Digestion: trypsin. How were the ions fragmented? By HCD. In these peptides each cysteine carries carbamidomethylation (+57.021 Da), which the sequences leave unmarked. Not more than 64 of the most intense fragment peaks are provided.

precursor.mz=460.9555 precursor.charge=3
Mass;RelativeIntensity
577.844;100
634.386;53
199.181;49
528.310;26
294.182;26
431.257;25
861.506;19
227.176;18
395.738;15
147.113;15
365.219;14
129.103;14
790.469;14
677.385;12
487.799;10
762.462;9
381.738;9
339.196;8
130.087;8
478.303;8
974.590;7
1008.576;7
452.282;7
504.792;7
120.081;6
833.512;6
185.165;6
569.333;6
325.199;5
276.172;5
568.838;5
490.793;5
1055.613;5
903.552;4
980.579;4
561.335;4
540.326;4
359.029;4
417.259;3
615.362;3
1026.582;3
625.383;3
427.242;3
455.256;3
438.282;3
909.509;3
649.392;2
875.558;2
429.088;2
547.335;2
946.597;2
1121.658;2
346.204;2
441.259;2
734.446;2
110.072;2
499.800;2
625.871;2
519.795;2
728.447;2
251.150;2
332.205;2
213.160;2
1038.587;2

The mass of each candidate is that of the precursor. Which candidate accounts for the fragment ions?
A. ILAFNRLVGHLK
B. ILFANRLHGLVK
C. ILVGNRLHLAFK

C, that is, ILVGNRLHLAFK. Tally of matched b and y ions: 6 for A, 4 for B and 14 for C.

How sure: 0.99
Labelled peaks: 147.11: y1, 294.18: y2, 365.22: y3, 478.30: y4, 615.36: y5, 728.45: y6, 499.80: y8++, 1055.61: y9, 528.31: y9++, 577.84: y10++, 634.39: y11++, 227.18: b2, 903.55: b8, 452.28: b8++, 129.10: y1-H2O, 130.09: y1-NH3, 276.17: y2-H2O, 1038.59: y9-NH3, 519.80: y9-NH3++, 569.33: y10-NH3++, 625.87: y11-NH3++, 199.18: a2, 875.56: a8, 185.17: int(LV-CO), 213.16: int(LV), 251.15: int(LH), 427.24: int(VGNR), 441.26: int(GNRL), 110.07: imm. H, 120.08: imm. F